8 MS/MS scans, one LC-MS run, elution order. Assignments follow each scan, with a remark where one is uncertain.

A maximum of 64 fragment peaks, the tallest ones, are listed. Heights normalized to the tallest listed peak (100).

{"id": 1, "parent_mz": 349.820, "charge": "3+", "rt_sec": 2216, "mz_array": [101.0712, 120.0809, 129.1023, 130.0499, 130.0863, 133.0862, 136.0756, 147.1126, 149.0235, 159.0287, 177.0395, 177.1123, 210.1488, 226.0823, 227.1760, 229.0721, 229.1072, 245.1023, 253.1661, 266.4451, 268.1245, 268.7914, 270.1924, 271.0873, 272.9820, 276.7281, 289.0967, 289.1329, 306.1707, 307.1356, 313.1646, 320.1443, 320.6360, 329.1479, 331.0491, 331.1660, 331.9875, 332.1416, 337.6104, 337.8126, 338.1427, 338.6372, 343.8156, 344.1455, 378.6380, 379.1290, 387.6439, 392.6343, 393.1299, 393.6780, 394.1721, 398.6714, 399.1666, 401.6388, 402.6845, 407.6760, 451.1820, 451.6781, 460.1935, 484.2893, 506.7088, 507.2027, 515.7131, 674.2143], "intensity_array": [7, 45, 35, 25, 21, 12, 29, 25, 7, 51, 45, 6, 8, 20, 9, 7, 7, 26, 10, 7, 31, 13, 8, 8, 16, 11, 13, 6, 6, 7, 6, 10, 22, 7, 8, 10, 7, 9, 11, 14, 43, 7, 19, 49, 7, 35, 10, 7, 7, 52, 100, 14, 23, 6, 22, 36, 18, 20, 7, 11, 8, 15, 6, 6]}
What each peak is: {"y1": 147.11, "y5++": 329.15, "y6++": 402.68, "y6+++": 268.79, "y7++": 460.19, "y7+++": 307.14, "y1-H2O": 129.10, "y1-NH3": 130.09, "y5-H2O++": 320.14, "y5-NH3++": 320.64, "y6-H2O++": 393.68, "y6-NH3++": 394.17, "y7-NH3++": 451.68, "b2-H2O": 226.08, "a1": 101.07, "parent-H2O+++": 343.82, "parent-NH3+++": 344.15, "immonium F": 120.08}
Rank 1: QDFFPEVK with a calcium ion in place of two protons (+37.947 Da) (unlocalised), 0.90

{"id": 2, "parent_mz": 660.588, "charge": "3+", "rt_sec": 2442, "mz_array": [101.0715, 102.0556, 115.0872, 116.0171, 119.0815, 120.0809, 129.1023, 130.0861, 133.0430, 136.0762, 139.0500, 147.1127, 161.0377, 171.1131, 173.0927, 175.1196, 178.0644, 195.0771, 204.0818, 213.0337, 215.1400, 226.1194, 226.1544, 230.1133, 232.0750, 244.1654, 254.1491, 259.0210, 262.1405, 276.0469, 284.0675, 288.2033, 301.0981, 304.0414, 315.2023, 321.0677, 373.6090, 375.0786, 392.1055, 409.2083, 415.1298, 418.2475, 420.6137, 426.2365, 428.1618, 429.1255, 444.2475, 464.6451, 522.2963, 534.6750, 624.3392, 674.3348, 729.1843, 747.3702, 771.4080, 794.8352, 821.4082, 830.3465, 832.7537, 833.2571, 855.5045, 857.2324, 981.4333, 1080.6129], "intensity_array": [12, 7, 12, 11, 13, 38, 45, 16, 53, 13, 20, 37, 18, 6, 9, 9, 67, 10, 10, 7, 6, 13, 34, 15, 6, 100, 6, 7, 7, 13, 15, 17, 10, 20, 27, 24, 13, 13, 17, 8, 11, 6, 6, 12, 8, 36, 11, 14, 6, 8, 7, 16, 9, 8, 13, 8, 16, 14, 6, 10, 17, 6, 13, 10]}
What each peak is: {"y1": 147.11, "y2": 244.17, "y3": 315.20, "y4": 444.25, "y6": 674.33, "y7": 821.41, "y8": 981.43, "y14++": 794.84, "y15++": 830.35, "b2": 321.07, "b3": 392.11, "y1-H2O": 129.10, "y1-NH3": 130.09, "y2-H2O": 226.15, "y4-H2O": 426.24, "a1": 133.04, "immonium Q": 101.07, "immonium E": 102.06, "immonium F": 120.08}
Rank 1: C[+57.0215]C[+57.0215]AAEDQAAC[+57.0215]FTEEAPK + a sodium ion in place of a proton (+21.982 Da) (site open), 0.90

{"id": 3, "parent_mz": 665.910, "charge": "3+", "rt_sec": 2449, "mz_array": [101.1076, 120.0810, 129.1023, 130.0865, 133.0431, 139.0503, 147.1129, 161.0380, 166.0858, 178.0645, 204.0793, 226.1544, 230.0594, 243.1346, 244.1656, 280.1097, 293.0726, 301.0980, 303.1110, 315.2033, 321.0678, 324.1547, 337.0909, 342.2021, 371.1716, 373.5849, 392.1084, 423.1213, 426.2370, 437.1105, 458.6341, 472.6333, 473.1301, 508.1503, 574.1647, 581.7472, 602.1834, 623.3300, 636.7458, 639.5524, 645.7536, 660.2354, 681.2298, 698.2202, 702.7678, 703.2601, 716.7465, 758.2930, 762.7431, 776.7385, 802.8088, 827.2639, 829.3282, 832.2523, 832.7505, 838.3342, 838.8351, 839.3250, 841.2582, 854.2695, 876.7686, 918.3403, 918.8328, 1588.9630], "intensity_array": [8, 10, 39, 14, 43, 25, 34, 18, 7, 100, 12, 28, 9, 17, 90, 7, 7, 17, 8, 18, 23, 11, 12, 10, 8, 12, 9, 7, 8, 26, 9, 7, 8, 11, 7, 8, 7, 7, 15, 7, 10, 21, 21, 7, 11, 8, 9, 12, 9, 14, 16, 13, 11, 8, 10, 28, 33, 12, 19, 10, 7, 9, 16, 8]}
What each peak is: {"y1": 147.11, "y2": 244.17, "y3": 315.20, "y12++": 702.77, "y14++": 802.81, "y15++": 838.33, "y16++": 918.34, "b2": 321.07, "b3": 392.11, "y1-H2O": 129.10, "y1-NH3": 130.09, "y2-H2O": 226.15, "y4-H2O": 426.24, "y13-H2O++": 758.29, "y15-H2O++": 829.33, "a1": 133.04, "a2": 293.07, "parent-NH3+++": 660.24, "int C[+57.0215]AA": 303.11, "immonium K": 101.11, "immonium F": 120.08, "y15++ 13C": 838.84}
Rank 1: C[+57.0215]C[+57.0215]AAEDQAAC[+57.0215]FTEEAPK + a calcium ion in place of two protons (+37.947 Da) (site open), 0.40; none of these, 0.60

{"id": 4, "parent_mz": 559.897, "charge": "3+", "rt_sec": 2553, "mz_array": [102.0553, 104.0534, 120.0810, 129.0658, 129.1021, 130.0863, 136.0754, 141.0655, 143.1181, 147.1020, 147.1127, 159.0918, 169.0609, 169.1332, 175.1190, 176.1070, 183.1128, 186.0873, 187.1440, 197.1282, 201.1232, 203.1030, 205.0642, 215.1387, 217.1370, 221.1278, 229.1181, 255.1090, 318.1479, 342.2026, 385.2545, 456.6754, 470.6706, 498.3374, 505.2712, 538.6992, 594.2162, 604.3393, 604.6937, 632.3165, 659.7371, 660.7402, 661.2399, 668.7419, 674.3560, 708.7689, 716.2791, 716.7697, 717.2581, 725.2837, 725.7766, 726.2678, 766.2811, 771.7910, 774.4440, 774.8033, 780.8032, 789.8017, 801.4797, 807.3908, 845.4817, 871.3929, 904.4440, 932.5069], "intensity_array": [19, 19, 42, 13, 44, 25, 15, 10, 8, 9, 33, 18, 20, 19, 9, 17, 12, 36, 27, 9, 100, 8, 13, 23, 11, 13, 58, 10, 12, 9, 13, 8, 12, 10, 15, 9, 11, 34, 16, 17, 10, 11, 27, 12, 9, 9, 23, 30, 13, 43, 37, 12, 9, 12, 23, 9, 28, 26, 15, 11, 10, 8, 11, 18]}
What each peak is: {"y1": 147.11, "y10++": 538.70, "y12++": 668.74, "y13++": 725.28, "y14++": 789.80, "b2": 229.12, "b3": 342.20, "y1-H2O": 129.10, "y1-NH3": 130.09, "y11-H2O++": 594.22, "y12-H2O++": 659.74, "y13-H2O++": 716.28, "y13-NH3++": 716.77, "y14-H2O++": 780.80, "a2": 201.12, "immonium E": 102.06, "immonium M": 104.05}
Rank 1: VELMENGEVC[+57.0215]SSASK + a calcium ion in place of two protons (+37.947 Da) (site open), 0.40; none of these, 0.60

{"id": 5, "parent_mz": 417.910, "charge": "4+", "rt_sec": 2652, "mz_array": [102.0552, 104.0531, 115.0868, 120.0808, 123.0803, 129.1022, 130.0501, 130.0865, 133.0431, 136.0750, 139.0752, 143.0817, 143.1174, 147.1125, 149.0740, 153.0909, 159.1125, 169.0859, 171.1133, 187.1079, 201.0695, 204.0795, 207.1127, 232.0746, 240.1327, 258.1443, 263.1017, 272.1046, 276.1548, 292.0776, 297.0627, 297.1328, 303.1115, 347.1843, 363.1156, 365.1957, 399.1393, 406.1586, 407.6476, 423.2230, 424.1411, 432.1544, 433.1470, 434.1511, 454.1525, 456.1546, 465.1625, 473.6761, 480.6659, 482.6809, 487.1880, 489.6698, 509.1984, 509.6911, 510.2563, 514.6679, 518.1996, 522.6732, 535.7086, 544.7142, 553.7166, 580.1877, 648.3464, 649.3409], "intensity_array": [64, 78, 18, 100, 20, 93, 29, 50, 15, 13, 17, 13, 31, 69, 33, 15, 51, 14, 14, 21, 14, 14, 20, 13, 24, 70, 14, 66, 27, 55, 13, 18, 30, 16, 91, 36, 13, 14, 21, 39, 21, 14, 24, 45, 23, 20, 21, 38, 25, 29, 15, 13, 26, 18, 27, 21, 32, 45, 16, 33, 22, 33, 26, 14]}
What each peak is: {"y1": 147.11, "y2": 276.15, "y3": 423.22, "y4": 510.26, "y7++": 433.15, "y8++": 482.68, "y9++": 518.20, "y10++": 553.72, "b2": 292.08, "b3": 363.12, "b4": 434.15, "y1-H2O": 129.10, "y1-NH3": 130.09, "y2-H2O": 258.14, "y7-H2O++": 424.14, "y8-H2O++": 473.68, "y9-H2O++": 509.20, "y9-NH3++": 509.69, "y10-H2O++": 544.71, "a4": 406.16, "int AA-CO": 115.09, "int AA": 143.08, "int AV-CO": 143.12, "int VS-CO": 159.11, "int AV": 171.11, "int VS": 187.11, "int C[+57.0215]A-CO": 204.08, "int C[+57.0215]A": 232.07, "int C[+57.0215]AA": 303.11, "int C[+57.0215]AAE": 432.15, "immonium E": 102.06, "immonium M": 104.05, "immonium F": 120.08, "immonium C(cam)": 133.04}
Rank 1: MC[+57.0215]AAEAAVSDDSFEK, carrying a calcium ion in place of two protons (+37.947 Da) at an undetermined site, 0.90

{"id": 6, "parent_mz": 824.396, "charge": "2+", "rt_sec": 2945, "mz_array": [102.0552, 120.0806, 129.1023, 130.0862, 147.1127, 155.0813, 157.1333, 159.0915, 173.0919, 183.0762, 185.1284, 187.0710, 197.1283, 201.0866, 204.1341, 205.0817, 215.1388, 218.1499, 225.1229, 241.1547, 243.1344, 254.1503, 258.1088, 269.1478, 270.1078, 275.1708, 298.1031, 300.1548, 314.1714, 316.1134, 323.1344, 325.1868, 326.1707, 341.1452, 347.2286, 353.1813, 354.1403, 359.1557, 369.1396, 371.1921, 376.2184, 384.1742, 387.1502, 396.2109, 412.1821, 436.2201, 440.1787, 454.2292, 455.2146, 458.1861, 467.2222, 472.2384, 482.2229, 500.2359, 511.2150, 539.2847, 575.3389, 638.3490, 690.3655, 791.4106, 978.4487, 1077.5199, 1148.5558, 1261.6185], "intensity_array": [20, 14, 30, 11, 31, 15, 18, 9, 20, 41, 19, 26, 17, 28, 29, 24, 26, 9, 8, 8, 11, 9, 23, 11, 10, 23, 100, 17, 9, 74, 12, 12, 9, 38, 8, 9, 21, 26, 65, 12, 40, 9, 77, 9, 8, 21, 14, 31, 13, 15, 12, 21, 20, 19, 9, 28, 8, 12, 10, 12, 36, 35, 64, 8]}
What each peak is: {"y1": 147.11, "y2": 204.13, "y3": 275.17, "y4": 376.22, "y5": 539.28, "y6": 638.35, "y10": 978.45, "y11": 1077.52, "y12": 1148.56, "b2": 201.09, "b3": 316.11, "b4": 387.15, "b5": 500.24, "y1-H2O": 129.10, "y1-NH3": 130.09, "b2-H2O": 183.08, "b3-H2O": 298.10, "b4-H2O": 369.14, "b5-H2O": 482.22, "a1": 102.06, "a2": 173.09, "a4": 359.16, "a5": 472.24, "int AI-CO": 157.13, "int AI": 185.13, "int AD": 187.07, "int ADA": 258.11, "int DAI": 300.15, "int ADAI": 371.19}
Rank 1: EADAIAVD[-18.0106]GGEVYTAGK, 0.70; EADAIAVDGGE[-18.0106]VYTAGK, 0.15; none of these, 0.15

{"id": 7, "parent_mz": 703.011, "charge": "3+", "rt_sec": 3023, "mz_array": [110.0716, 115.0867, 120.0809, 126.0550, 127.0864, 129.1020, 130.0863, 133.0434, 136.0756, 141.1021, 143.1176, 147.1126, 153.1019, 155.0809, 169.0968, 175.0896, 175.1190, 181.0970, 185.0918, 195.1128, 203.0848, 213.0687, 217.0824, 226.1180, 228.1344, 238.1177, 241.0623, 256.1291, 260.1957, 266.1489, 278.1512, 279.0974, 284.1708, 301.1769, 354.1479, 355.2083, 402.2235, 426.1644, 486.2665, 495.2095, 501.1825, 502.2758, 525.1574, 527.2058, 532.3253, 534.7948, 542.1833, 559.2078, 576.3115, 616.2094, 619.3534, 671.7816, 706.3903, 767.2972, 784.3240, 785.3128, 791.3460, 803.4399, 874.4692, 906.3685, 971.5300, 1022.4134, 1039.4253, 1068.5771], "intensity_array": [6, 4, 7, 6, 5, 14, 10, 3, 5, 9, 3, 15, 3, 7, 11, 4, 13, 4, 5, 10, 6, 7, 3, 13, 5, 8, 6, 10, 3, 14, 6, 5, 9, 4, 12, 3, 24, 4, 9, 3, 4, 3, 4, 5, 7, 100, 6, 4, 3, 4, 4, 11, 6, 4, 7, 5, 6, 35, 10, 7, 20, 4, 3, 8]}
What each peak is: {"y1": 175.12, "y4": 532.33, "y5": 619.35, "y6": 706.39, "y7": 803.44, "y7++": 402.22, "y8": 874.47, "y9": 971.53, "y9++": 486.27, "y10": 1068.58, "y10++": 534.79, "b2": 217.08, "b6": 559.21, "b8": 784.32, "b11": 1039.43, "y5-H2O++": 301.18, "y11-H2O++": 576.31, "b6-NH3": 542.18, "b8-NH3": 767.30, "b11-NH3": 1022.41, "int PG-CO": 127.09, "int PA-CO": 141.10, "int PG": 155.08, "int PA": 169.10, "int PS": 185.09, "int PP": 195.11, "int PQ": 226.12, "int PGT-H2O": 238.12, "int PGT": 256.13, "int PPA": 266.15, "immonium F": 120.08}
Rank 1: TN[+0.9840]GGNNPQPGTPPAPSSPFLR, 0.90
Matched intensity: 66% | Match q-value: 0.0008 | Stretches of unproven order: T1-N2, G3-N6, P7-Q8, P9-T11, P18-L20

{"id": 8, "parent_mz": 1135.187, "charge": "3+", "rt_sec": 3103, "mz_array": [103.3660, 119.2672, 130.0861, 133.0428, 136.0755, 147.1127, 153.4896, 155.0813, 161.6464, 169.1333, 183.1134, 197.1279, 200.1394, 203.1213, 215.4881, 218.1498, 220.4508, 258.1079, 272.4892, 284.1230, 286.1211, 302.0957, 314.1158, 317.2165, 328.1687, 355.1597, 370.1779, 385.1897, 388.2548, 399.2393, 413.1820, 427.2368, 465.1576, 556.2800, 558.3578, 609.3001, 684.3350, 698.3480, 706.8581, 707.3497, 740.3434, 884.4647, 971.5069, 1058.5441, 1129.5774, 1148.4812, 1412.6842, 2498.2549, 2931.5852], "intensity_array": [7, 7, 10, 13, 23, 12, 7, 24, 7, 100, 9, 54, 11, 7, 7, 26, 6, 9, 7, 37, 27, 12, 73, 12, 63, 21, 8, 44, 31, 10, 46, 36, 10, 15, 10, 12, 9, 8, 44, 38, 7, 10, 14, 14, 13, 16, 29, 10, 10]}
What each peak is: {"y1": 147.11, "y2": 218.15, "y3": 317.22, "y4": 388.25, "y6": 558.36, "y9": 971.51, "y10": 1058.54, "y11": 1129.58, "y14": 1412.68, "y14++": 706.86, "b3": 314.12, "b4": 413.18, "b6": 609.30, "b7": 740.34, "y1-NH3": 130.09, "y2-H2O": 200.14, "y11-H2O++": 556.28, "y14-NH3++": 698.35, "a3": 286.12, "a4": 385.19, "int GEA": 258.11, "int PGE": 284.12, "int DAD": 302.10, "int PVM": 328.17, "int APGE": 355.16, "int VPVM": 427.24, "int YDAD": 465.16, "int PVMVEQ": 684.34, "immonium C(cam)": 133.04, "immonium Y": 136.08}
Rank 1: C[+39.9949]GLVPVMVEQYDADLC[+57.0215]SAPGEASSYYAVAVAK, 0.40; none of these, 0.60

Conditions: The biological source of the sample is Salmo salar. Serum diluted in Tris/SDS buffer, reduced with DTT, FASP clean-up, iodoacetamide alkylation, trypsin digestion, C18 StageTip desalting; 60 min C18 nanoLC gradient, Q Exactive data-dependent top-12 HCD, label-free. The sample: material: blood serum. Protease for the digest: trypsin. Setup: Q Exactive, HCD.